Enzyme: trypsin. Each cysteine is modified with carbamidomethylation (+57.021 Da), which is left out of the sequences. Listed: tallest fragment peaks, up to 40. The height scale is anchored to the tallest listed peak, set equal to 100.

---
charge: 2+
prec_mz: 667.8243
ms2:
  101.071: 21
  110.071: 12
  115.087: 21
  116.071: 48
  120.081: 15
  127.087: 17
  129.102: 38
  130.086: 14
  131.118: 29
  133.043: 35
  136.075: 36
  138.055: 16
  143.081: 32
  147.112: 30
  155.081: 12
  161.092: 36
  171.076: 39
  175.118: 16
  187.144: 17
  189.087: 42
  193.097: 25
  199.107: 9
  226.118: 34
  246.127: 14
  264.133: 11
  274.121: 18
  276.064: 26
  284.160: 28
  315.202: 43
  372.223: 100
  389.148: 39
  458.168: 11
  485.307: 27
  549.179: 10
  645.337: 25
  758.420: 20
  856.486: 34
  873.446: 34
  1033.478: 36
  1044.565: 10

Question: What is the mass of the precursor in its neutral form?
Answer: (m/z − 1.00728) × 2 = 1333.634 Da.

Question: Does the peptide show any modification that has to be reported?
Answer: No, none.

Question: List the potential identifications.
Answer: STLCDLCIGPAK, very strong

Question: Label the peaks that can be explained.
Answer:
m/z 127.087: int(GP-CO)
m/z 129.102: y1-H2O
m/z 130.086: y1-NH3
m/z 133.043: imm. C(cam)
m/z 147.112: y1
m/z 155.081: int(GP)
m/z 161.092: a2
m/z 171.076: b2-H2O
m/z 189.087: b2
m/z 226.118: int(GPA)
m/z 246.127: int(LC-CO)
m/z 274.121: int(LC)
m/z 276.064: int(CD)
m/z 284.160: b3-H2O
m/z 315.202: y3
m/z 372.223: y4
m/z 389.148: int(LCD)
m/z 485.307: y5
m/z 549.179: int(CDLC)
m/z 645.337: y6
m/z 758.420: y7
m/z 873.446: y8
m/z 1033.478: y9

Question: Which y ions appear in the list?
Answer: y1, y3, y4, y5, y6, y7, y8 and y9.

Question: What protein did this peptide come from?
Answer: Serotransferrin (Tf, P12346), residues 513 to 524 (not unique: other genes encoding it, 1).

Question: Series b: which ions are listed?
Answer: b2.

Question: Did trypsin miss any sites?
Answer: Zero.